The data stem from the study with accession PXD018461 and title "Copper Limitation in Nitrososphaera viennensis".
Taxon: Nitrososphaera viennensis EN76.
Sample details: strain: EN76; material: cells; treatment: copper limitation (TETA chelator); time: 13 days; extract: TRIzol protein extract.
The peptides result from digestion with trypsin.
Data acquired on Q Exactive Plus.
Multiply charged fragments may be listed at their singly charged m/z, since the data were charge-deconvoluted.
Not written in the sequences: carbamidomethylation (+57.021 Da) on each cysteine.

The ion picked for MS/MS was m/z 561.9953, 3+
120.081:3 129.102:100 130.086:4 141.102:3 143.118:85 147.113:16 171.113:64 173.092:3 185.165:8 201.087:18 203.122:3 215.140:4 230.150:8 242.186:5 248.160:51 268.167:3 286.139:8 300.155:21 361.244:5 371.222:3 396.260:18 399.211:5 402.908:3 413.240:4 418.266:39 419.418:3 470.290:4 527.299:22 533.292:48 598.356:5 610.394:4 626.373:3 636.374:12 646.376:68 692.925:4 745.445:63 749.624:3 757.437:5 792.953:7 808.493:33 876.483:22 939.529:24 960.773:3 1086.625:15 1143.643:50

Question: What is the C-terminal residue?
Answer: Lysine, written K.

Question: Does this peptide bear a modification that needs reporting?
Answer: No, there is none to report.

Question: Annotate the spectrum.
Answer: 147.113 -> y(1), 248.160 -> y(2), 361.244 -> y(3), 418.266 -> y(4), 533.292 -> y(5), 646.376 -> y(6), 745.445 -> y(7), 876.483 -> y(8), 1086.625 -> y(10), 1143.643 -> y(11), 636.374 -> y(12)^2, 757.437 -> y(14)^2, 792.953 -> y(15)^2, 171.113 -> b(2), 300.155 -> b(3), 413.240 -> b(4), 598.356 -> b(6), 808.493 -> b(8), 939.529 -> b(9), 129.102 -> y(1)-H2O, 130.086 -> y(1)-NH3, 230.150 -> y(2)-H2O, 143.118 -> a(2), 173.092 -> internal AE-CO, 201.087 -> internal AE, 215.140 -> internal IT, 242.186 -> internal IK, 268.167 -> internal GPL, 286.139 -> internal IDG, 396.260 -> internal IKGP

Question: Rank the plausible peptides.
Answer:
- VAEIKGPLMVIDGITK (99%)